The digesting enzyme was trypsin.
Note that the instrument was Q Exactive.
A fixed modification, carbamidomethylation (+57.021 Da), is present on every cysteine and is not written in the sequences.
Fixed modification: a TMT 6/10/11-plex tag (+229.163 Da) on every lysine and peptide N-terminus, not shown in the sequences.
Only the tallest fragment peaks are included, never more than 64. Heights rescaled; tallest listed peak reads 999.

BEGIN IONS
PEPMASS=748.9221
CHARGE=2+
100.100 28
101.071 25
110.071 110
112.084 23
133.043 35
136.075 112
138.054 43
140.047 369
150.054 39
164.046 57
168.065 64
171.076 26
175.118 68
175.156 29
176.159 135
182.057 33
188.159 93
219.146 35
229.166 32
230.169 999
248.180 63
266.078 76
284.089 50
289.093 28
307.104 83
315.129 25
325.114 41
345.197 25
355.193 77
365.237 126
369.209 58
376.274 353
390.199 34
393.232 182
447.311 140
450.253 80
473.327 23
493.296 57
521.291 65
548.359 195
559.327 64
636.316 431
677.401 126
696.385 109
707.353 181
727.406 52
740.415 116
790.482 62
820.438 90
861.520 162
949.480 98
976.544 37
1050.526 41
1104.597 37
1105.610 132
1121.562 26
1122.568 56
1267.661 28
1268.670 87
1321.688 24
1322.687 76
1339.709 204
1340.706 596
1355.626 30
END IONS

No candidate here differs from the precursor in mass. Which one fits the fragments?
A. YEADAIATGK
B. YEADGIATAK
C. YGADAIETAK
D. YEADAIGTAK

C, that is, YGADAIETAK. b and y ion matches: 4 for A, 8 for B, 17 for C and 8 for D.

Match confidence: confident, 99%
Ions assigned:
| m/z | ion |
|---|---|
| 136.08 | imm Y |
| 230.17 | intact tag |
| 315.13 | int. GADA |
| 365.24 | a1 |
| 376.27 | y1 |
| 393.23 | b1 |
| 447.31 | y2 |
| 450.25 | b2 |
| 493.30 | a3 |
| 521.29 | b3 |
| 548.36 | y3 |
| 636.32 | b4 |
| 677.40 | y4 |
| 707.35 | b5 |
| 790.48 | y5 |
| 820.44 | b6 |
| 861.52 | y6 |
| 949.48 | b7 |
| 976.54 | y7 |
| 1050.53 | b8 |
| 1104.60 | y9 |
| 1121.56 | b9 |